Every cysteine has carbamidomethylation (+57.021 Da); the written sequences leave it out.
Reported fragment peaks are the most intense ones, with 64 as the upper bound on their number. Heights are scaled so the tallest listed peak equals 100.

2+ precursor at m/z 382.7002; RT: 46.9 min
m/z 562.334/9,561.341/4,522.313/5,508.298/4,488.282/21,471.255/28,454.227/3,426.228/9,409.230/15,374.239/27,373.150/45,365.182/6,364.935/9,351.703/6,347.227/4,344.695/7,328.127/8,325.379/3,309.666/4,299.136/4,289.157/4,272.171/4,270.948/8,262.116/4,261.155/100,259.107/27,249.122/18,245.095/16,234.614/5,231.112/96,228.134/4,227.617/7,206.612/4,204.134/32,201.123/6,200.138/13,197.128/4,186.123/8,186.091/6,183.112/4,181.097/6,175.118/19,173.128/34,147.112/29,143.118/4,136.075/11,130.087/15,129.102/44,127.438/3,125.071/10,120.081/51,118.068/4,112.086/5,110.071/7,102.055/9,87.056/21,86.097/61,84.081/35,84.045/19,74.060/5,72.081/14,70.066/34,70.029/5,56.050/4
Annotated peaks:
147.11	y1
204.13	y2
261.16	y3
374.24	y4
488.28	y5
129.10	y1-H2O
130.09	y1-NH3
186.12	y2-H2O
471.26	y5-NH3
309.67	y6-NH3++
259.11	b2-H2O
373.15	b3-H2O
102.06	a1
249.12	a2
200.14	int NL-CO
228.13	int NL
262.12	int FN
84.05	imm E-H2O
84.08	imm K-NH3
86.10	imm L/I
87.06	imm N
120.08	imm F
Match: EFNLGGK, probability 99%
PTMs: none | Matched intensity: 59% | Taxon: Bacillus atrophaeus | Order not fixed by the main ion series: E1-F2

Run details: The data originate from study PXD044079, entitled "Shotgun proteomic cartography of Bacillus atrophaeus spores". Biological source: Bacillus atrophaeus ATCC 9372. Sample conditions: strain: ATCC 9372; material: spores; extract: SDS-PAGE single band, trypsin digest. Digestion protease: trypsin. For these measurements the instrument was Q Exactive HF.